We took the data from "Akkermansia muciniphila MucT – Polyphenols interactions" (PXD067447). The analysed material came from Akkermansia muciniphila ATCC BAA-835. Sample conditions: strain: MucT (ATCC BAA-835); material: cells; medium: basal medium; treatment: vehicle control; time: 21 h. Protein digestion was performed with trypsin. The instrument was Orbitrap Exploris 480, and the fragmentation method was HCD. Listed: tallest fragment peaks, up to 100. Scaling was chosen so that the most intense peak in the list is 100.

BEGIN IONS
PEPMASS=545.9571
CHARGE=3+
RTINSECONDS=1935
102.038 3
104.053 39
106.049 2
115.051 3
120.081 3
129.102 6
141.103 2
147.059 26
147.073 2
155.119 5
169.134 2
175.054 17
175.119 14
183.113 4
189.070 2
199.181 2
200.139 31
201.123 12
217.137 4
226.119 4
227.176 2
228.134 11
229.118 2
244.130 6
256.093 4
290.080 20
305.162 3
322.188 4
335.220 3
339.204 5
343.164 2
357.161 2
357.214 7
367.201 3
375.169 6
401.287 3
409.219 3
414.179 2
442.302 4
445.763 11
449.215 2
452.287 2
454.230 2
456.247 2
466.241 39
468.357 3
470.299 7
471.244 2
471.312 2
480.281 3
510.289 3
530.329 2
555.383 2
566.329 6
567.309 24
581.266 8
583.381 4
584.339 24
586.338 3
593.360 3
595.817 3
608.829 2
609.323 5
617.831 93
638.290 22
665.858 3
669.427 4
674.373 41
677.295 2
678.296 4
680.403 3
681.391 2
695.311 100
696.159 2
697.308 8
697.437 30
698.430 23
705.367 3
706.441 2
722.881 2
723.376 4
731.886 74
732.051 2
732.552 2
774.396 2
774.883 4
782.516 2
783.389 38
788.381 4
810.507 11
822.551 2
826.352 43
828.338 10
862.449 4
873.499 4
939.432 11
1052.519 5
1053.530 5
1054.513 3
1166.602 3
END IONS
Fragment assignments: 175.119 -> y1+, 322.188 -> y2+, 409.219 -> y3+, 466.241 -> y4+, 581.266 -> y5+, 638.290 -> y6+, 695.311 -> y7+, 826.352 -> y8+, 939.432 -> y9+, 1052.519 -> y10+, 228.134 -> b2+, 343.164 -> b3+, 584.339 -> b5+, 810.507 -> b7+, 305.162 -> y2-NH3+, 449.215 -> y4-NH3+, 677.295 -> y7-H2O+, 454.230 -> b4-NH3+, 566.329 -> b5-H2O+, 567.309 -> b5-NH3+, 680.403 -> b6-NH3+, 200.139 -> a2+, 782.516 -> a7+, 115.051 -> int(GG), 189.070 -> int(MG), 199.181 -> int(LI-CO), 201.123 -> int(ID-CO), 227.176 -> int(LI), 229.118 -> int(ID), 244.130 -> int(DK), 357.214 -> int(IDK), 468.357 -> int(KLII), 470.299 -> int(IDKL), 104.053 -> M immonium, 120.081 -> F immonium, 1053.530 -> y10+ isotope
Interpretation: NIDKLIIMGGDGSFR (confidence 0.99)
Modifications: none
Precursor error: +2.7 ppm
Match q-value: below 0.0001
From protein: 6-phosphofructokinase (Amuc_0210, B2UMA5)
Protein's organism: Akkermansia muciniphila
Order taken from the database: N1-I2, K4-L5